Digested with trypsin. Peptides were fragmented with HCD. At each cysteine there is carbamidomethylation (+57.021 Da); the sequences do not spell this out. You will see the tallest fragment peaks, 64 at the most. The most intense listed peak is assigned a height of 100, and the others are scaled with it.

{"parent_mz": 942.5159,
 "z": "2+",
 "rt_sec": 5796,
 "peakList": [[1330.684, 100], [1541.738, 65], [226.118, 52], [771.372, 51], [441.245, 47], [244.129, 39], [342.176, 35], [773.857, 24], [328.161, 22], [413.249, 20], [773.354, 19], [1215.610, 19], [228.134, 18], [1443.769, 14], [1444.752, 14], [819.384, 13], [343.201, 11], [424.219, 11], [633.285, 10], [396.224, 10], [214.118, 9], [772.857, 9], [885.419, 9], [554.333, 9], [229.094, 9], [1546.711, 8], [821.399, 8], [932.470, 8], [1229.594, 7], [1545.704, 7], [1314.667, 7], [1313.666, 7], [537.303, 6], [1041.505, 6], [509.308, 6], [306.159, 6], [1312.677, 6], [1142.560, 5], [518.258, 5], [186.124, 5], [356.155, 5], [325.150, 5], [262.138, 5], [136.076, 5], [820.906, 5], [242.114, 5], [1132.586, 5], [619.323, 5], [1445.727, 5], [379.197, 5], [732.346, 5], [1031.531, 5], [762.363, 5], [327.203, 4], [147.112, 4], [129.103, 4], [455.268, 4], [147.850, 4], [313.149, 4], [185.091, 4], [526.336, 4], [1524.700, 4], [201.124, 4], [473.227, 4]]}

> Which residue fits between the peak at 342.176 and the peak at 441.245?
Gap: 99.069 | Match: valine (V) | Residue mass: 99.068

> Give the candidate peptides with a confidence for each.
  INNVIPTTVLSVDEQNK	highly likely

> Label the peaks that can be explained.
147.112 -> y1 | 518.258 -> y4 | 633.285 -> y5 | 732.346 -> y6 | 819.384 -> y7 | 932.470 -> y8 | 1031.531 -> y9 | 1132.586 -> y10 | 1330.684 -> y12 | 1443.769 -> y13 | 228.134 -> b2 | 342.176 -> b3 | 441.245 -> b4 | 554.333 -> b5 | 129.103 -> y1-H2O | 244.129 -> y2-NH3 | 1215.610 -> y11-H2O | 1312.677 -> y12-H2O | 1313.666 -> y12-NH3 | 325.150 -> b3-NH3 | 424.219 -> b4-NH3 | 537.303 -> b5-NH3 | 413.249 -> a4 | 526.336 -> a5 | 186.124 -> int(NV-CO) | 201.124 -> int(TV) | 214.118 -> int(NV) | 229.094 -> int(NN) | 327.203 -> int(NVI) | 328.161 -> int(NNV) | 1314.667 -> y12-NH3 iso1

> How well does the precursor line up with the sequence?
The calculated value is m/z 942.5073, and the resulting error is +9.1 ppm.

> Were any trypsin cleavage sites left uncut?
None present.

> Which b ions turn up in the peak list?
b2, b3, b4 and b5.

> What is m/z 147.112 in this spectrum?
The m/z 147.112 peak is y1, meaning the last residue (K), charge 1+.